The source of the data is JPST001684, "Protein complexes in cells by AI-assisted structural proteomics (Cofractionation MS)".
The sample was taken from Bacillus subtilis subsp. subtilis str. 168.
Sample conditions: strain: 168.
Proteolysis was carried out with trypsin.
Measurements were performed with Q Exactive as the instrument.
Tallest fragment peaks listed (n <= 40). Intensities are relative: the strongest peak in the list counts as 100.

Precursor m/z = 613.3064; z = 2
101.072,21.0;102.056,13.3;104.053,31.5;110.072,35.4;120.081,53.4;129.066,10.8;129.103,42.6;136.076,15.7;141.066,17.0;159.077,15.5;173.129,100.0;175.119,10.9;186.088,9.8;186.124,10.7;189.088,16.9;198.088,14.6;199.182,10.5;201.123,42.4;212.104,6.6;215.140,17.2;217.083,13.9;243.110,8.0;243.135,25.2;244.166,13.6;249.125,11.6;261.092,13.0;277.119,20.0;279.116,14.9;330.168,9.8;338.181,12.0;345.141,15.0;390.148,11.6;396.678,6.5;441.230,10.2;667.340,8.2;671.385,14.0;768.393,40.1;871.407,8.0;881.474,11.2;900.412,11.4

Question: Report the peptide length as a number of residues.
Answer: It contains 10 residues.

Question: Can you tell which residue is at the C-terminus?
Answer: Arginine, i.e. R.

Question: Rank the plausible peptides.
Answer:
1) TDQLTELYSR (firm, 99%)

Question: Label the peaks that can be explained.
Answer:
101.072 immonium Q
102.056 immonium E
136.076 immonium Y
175.119 y(1)
189.088 a(2)
217.083 b(2)
345.141 b(3)
667.340 y(5)
768.393 y(6)
881.474 y(7)

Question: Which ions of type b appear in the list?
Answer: b2 and b3.

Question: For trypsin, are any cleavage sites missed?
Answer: No missed cleavages.

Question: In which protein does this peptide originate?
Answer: Uncharacterized protein YtrP (ytrP, O34325), residues 425 to 434.